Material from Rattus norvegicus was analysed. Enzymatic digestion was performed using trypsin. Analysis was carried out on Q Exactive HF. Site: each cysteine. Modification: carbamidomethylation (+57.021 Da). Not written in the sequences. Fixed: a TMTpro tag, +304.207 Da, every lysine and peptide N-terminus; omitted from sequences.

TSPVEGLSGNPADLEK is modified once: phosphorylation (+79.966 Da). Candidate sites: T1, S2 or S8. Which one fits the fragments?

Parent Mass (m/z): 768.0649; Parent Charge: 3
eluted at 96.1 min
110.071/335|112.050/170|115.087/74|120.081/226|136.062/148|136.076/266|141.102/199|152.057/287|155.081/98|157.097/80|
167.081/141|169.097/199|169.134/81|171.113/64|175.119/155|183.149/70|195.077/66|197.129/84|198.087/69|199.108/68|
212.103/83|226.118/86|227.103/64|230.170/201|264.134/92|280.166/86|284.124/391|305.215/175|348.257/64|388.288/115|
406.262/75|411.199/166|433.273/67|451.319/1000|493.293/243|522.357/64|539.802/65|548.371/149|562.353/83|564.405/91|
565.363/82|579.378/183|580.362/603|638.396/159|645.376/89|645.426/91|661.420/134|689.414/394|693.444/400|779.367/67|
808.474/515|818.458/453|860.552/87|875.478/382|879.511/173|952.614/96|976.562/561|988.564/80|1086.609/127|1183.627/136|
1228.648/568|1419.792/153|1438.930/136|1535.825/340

The modification is on S8: TSPVEGLS[+79.9663]GNPADLEK. Putting the modification on S8 matches b4 at 689.414, b5 at 818.458 and b6 at 875.478; putting it on S2 does not. ion(s): b4 at 689.414, b5 at 818.458 and b6 at 875.478 | fits: S8 | does not fit: T1.

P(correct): 0.99
Peaks accounted for: 141.10 is internal-PA-CO | 169.10 is internal-PA | 169.13 is internal-PV-CO | 171.11 is internal-GL | 197.13 is internal-PV | 212.10 is internal-NP | 284.12 is internal-PAD | 305.22 is intact tag | 406.26 is b1 | 451.32 is y1 | 493.29 is b2 | 562.35 is a3 | 580.36 is y2 | 661.42 is a4 | 689.41 is b4 | 693.44 is y3 | 808.47 is y4 | 818.46 is b5 | 875.48 is b6 | 879.51 is y5 | 976.56 is y6 | 988.56 is b7 | 1228.65 is b10-H3PO4